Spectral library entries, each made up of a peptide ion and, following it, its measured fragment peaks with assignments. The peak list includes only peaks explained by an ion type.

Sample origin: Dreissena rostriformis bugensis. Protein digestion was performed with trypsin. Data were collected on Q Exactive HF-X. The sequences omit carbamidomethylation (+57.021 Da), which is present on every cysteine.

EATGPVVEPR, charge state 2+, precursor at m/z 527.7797
102.055; 0.343 = a1 / 173.092; 0.353 = a2 / 175.119; 0.947 = y1
183.077; 0.197 = b2-H2O / 201.088; 0.263 = b2 / 272.172; 1.000 = y2
348.706; 0.508 = y6++ / 401.215; 0.232 = y3 / 500.282; 0.834 = y4
519.263; 0.245 = parent-NH3++ / 599.349; 0.370 = y5 / 696.405; 0.770 = y6
753.427; 0.529 = y7 / 854.480; 0.318 = y8
Estimated confidence: firm, 99%